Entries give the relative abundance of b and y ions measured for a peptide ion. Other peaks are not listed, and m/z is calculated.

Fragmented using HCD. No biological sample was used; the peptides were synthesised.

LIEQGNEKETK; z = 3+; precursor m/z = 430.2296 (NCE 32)
805.405 (1000)[y7] 147.113 (545)[y1]
248.160 (545)[y2] 531.757 (455)[y9++]
227.175 (273)[b2] 377.203 (273)[y3]
467.235 (273)[y8++] 505.298 (273)[y4]
588.299 (273)[y10++] 403.206 (182)[y7++]
634.341 (182)[y5] 748.384 (182)[y6]
933.464 (91)[y8]

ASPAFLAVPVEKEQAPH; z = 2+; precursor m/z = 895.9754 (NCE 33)
1034.526 (1000)[y9] 253.130 (490)[y2]
327.166 (290)[b4] 474.235 (270)[b5]
587.319 (270)[b6] 658.356 (270)[b7]
156.077 (250)[y1] 1204.632 (180)[y11]
1133.595 (170)[y10] 256.129 (160)[b3]
709.363 (140)[y6] 581.268 (120)[y5]
517.767 (110)[y9++] 452.225 (100)[y4]
1317.716 (100)[y12] 324.167 (90)[y3]
757.424 (70)[b8] 838.405 (70)[y7]
659.362 (50)[y12++] 937.474 (40)[y8]
159.076 (30)[b2] 816.941 (30)[y15++]
1464.785 (30)[y13] 567.301 (20)[y10++]
1535.822 (20)[y14] 1538.821 (20)[b15]
732.896 (10)[y13++]

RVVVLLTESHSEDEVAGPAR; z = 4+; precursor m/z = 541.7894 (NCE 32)
797.907 (1000)[b14++] 471.267 (810)[y5]
400.230 (530)[y4] 733.386 (440)[b13++]
567.398 (250)[b5] 343.209 (160)[y3]
454.314 (150)[b4] 742.834 (120)[y14++]
847.441 (120)[b15++] 172.108 (110)[y3++]
680.482 (90)[b6] 675.872 (80)[b12++]
175.119 (70)[y1] 570.336 (60)[y6]
611.351 (60)[b11++] 567.835 (50)[b10++]
236.137 (40)[y5++] 627.789 (40)[y12++]
997.604 (40)[b9] 1030.480 (40)[y10]
200.619 (30)[y4++] 246.156 (30)[y2]
355.245 (30)[b3] 910.572 (30)[b8]
584.273 (20)[y11++] 692.310 (20)[y13++]
699.378 (20)[y7] 781.529 (20)[b7]
814.405 (20)[y8] 285.672 (10)[y6++]
943.448 (10)[y9] 1134.663 (10)[b10]

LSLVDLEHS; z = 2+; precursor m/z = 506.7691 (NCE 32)
600.262 (1000)[y5] 243.109 (900)[y2]
699.331 (870)[y6] 899.447 (710)[y8]
201.123 (620)[b2] 812.415 (560)[y7]
485.235 (270)[y4] 372.151 (260)[y3]
314.207 (80)[b3] 106.050 (50)[y1]
406.711 (30)[y7++] 413.276 (30)[b4]
528.303 (30)[b5]

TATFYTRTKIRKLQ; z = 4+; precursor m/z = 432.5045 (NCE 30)
653.901 (1000)[y10++] 518.975 (830)[y12+++]
727.436 (460)[y11++] 485.293 (290)[y11+++]
173.092 (240)[b2] 542.654 (220)[y13+++]
572.370 (150)[y9++] 147.076 (80)[y1]
436.270 (80)[y10+++] 777.959 (60)[y12++]
657.441 (30)[y5] 521.846 (20)[y8++]

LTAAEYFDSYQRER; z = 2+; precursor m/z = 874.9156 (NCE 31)
838.417 (1000)[y6] 632.291 (571)[y9++]
175.119 (428)[y1] 767.850 (286)[y12++]
911.415 (286)[b8] 486.256 (143)[b5]
818.374 (143)[y13++] 1574.712 (143)[b13]

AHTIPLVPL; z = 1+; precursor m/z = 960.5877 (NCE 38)
310.151 (1000)[b3] 209.103 (832)[b2]
229.155 (316)[y2] 423.235 (84)[b4]
328.223 (32)[y3] 520.288 (32)[b5]
633.372 (21)[b6]

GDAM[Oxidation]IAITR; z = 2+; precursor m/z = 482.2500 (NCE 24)
460.288 (1000)[y4] 573.372 (770)[y5]
396.226 (330)[y7++] 391.128 (310)[b4]
389.251 (290)[y3] 276.167 (240)[y2]
244.093 (210)[b3] 720.407 (190)[y6]
360.707 (180)[y6++] 504.212 (120)[b5]
575.249 (80)[b6] 173.056 (70)[b2]
175.119 (70)[y1] 791.444 (70)[y7]
688.333 (30)[b7] 453.739 (20)[y8++]

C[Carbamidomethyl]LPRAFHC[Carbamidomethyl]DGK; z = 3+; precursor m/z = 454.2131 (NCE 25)
544.259 (1000)[y9++] 579.253 (180)[b9++]
204.134 (130)[y2] 274.122 (70)[b2]
479.192 (50)[y4] 600.801 (50)[y10++]
607.763 (30)[b10++] 147.113 (20)[y1]
308.629 (20)[y5++] 441.724 (20)[b7++]
616.251 (20)[y5] 745.381 (20)[b6]

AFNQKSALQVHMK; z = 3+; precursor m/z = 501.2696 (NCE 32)
642.339 (1000)[y5] 913.492 (530)[y8]
415.212 (370)[y3] 514.281 (350)[y4]
278.153 (280)[y2] 147.113 (250)[y1]
219.113 (220)[b2] 521.297 (220)[y9++]
1041.587 (220)[y9] 715.882 (190)[y12++]
755.423 (180)[y6] 826.460 (170)[y7]
747.378 (160)[b7] 585.327 (80)[y10++]
676.341 (80)[b6] 461.214 (70)[b4]
378.215 (60)[y6++] 333.156 (30)[b3]
860.462 (30)[b8]

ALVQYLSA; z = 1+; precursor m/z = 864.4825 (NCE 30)
185.128 (1000)[b2] 575.319 (759)[b5]
284.197 (667)[b3] 412.255 (632)[b4]
177.087 (184)[y2] 688.403 (126)[b6]
581.293 (80)[y5] 453.234 (57)[y4]

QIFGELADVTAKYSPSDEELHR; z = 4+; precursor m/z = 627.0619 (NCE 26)
706.343 (1000)[y19+++] 873.918 (818)[y15++]
644.322 (795)[y17+++] 755.366 (784)[y20+++]
909.437 (557)[y16++] 766.871 (534)[y13++]
874.430 (534)[b8] 242.150 (443)[b2]
816.405 (409)[y14++] 606.627 (386)[y16+++]
491.733 (295)[y8++] 716.347 (250)[y12++]
425.262 (205)[y3] 544.606 (193)[y14+++]
687.336 (193)[y18+++] 175.119 (182)[y1]
582.948 (182)[y15+++] 798.374 (182)[y6]
810.917 (182)[b15++] 982.459 (159)[y8]
683.347 (148)[y5] 965.979 (148)[y17++]
616.781 (136)[y10++] 1059.011 (91)[y19++]
389.218 (80)[b3] 554.305 (80)[y4]
680.828 (80)[y11++] 312.178 (68)[y2]
399.691 (68)[y6++] 1069.491 (68)[y9]

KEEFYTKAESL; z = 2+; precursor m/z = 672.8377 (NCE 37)
219.134 (1000)[y2] 132.102 (560)[y1]
547.309 (520)[y5] 798.367 (480)[b6]
697.319 (440)[b5] 258.145 (400)[b2]
648.356 (400)[y6] 926.462 (320)[b7]
387.187 (280)[b3] 534.256 (280)[b4]
811.420 (240)[y7] 563.774 (200)[b9++]
997.499 (200)[b8] 958.488 (160)[y8]
1087.531 (160)[y9] 1126.542 (160)[b9]
1216.573 (160)[y10] 499.253 (120)[b8++]
607.290 (120)[b10++]

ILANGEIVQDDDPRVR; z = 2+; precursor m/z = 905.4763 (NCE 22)
527.341 (1000)[y4] 1283.611 (400)[b12]
642.368 (140)[y5] 757.395 (90)[y6]
1168.584 (70)[b11] 1053.557 (50)[b10]
810.472 (40)[b8] 175.119 (30)[y1]
711.404 (30)[b7] 938.531 (30)[b9]
598.320 (20)[b6] 792.392 (20)[y14++]